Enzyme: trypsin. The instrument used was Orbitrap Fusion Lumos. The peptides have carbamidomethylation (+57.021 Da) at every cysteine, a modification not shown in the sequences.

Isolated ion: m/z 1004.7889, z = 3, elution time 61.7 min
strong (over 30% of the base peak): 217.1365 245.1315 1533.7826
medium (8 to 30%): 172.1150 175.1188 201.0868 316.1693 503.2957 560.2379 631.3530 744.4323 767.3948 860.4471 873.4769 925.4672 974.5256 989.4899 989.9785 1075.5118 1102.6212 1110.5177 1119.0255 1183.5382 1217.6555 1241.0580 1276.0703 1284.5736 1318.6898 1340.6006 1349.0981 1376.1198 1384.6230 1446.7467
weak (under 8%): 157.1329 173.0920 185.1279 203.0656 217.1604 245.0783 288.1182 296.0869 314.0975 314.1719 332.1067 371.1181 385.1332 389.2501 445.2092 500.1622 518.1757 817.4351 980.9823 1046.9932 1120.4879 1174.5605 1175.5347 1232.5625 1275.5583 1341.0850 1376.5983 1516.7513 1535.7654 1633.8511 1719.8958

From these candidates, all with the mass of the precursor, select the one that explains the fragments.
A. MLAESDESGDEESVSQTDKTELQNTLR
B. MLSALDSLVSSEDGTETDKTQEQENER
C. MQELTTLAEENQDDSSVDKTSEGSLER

A.

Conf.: near certain
Annotated peaks: {"157.1329": "internal LA-CO", "173.0920": "internal AE-CO", "175.1188": "y1", "185.1279": "internal LA", "201.0868": "internal AE", "203.0656": "internal SD", "217.1365": "a2", "245.0783": "internal DE", "245.1315": "b2", "288.1182": "internal AES", "314.0975": "internal ESD-H2O", "314.1719": "internal LAE", "316.1693": "b3", "332.1067": "internal ESD", "389.2501": "y3", "445.2092": "b4", "503.2957": "y4", "631.3530": "y5", "744.4323": "y6", "767.3948": "y13²⁺", "860.4471": "y15²⁺", "873.4769": "y7", "974.5256": "y8", "980.9823": "y17-NH3²⁺", "989.4899": "y17²⁺", "1046.9932": "y18²⁺", "1075.5118": "y19²⁺", "1102.6212": "y9", "1110.5177": "y20-NH3²⁺", "1119.0255": "y20²⁺", "1174.5605": "y21-H2O²⁺", "1183.5382": "y21²⁺", "1217.6555": "y10", "1232.5625": "y22-NH3²⁺", "1241.0580": "y22²⁺", "1275.5583": "y23-H2O²⁺", "1276.0703": "y23-NH3²⁺", "1284.5736": "y23²⁺", "1318.6898": "y11", "1340.6006": "y24-NH3²⁺", "1349.0981": "y24²⁺", "1376.1198": "y25-NH3²⁺", "1384.6230": "y25²⁺", "1446.7467": "y12", "1516.7513": "y13-NH3", "1533.7826": "y13", "1719.8958": "y15"}